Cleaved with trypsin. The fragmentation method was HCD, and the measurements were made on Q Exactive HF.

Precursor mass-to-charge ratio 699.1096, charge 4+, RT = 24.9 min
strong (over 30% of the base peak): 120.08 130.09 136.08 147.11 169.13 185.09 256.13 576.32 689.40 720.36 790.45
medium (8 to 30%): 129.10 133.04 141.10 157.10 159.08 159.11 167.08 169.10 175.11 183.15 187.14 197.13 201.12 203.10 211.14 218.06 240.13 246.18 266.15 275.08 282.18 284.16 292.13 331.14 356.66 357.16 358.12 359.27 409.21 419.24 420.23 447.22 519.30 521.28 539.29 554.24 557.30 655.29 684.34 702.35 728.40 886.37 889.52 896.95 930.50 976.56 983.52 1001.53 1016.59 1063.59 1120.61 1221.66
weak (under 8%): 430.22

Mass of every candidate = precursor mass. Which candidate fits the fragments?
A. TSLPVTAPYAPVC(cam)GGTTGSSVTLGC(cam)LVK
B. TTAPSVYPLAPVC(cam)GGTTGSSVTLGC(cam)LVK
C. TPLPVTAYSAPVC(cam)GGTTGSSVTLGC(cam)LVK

Choose B, TTAPSVYPLAPVC(cam)GGTTGSSVTLGC(cam)LVK.

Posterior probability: 99%
Assignments: 129.10 (y1-H2O); 130.09 (y1-NH3); 133.04 (immonium C(cam)); 136.08 (immonium Y); 141.10 (AP-CO internal); 147.11 (y1); 159.08 (GT internal); 169.10 (AP internal); 169.13 (PV-CO internal); 175.11 (a2); 183.15 (PL-CO internal); 185.09 (b2-H2O); 197.13 (PV internal); 201.12 (VT internal); 203.10 (b2); 211.14 (PL internal); 218.06 (C(cam)G internal); 246.18 (y2); 256.13 (b3-H2O); 266.15 (PSV-H2O internal); 275.08 (C(cam)GG internal); 282.18 (PLA internal); 284.16 (PSV internal); 331.14 (LGC(cam) internal); 357.16 (PVC(cam) internal); 359.27 (y3); 430.22 (GC(cam)LV internal); 447.22 (PSVY internal); 519.30 (y4); 539.29 (b6-H2O); 557.30 (b6); 576.32 (y5); 689.40 (y6); 702.35 (b7-H2O); 720.36 (b7); 790.45 (y7); 889.52 (y8); 896.95 (y18++); 930.50 (b9); 976.56 (y9); 983.52 (b10-H2O); 1001.53 (b10); 1063.59 (y10); 1120.61 (y11); 1221.66 (y12)